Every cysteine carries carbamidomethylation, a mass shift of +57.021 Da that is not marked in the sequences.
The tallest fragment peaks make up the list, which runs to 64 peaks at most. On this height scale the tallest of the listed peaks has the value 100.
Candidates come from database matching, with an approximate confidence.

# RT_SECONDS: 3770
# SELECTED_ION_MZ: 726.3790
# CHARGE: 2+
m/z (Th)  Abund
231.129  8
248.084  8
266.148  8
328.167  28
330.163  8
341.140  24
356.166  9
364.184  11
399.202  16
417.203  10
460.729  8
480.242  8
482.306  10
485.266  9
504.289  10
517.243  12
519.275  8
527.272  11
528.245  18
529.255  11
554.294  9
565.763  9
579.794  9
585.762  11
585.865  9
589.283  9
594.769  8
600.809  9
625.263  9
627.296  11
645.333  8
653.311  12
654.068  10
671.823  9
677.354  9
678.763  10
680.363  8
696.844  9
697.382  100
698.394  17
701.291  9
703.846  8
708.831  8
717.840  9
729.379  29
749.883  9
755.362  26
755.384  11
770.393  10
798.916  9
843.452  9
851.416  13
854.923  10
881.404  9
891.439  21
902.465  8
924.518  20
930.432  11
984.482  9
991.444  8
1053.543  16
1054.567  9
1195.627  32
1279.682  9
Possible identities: {"[Delta:H(2)C(2)]-VMAAENIPENPLK": "40%"}
Observed mass: 1450.743 Da
What each peak is: 328.167 = b3, 341.140 = internal-PEN, 399.202 = b4, 527.272 = y9++, 528.245 = b5, 554.294 = y10-NH3++, 625.263 = b6-NH3, 680.363 = y6-NH3, 697.382 = y6, 755.384 = b7, 924.518 = y8, 1053.543 = y9, 1195.627 = y11

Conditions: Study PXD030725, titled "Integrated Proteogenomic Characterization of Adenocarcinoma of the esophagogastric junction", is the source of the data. Organism(s): Homo sapiens. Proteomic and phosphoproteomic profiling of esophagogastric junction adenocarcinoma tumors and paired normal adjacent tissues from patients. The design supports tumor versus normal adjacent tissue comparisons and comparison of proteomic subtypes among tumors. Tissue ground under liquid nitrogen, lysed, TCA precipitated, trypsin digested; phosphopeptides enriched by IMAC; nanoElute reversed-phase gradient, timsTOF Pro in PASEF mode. The sample: material: esophagogastric junction tissue. Protein digestion was performed with trypsin.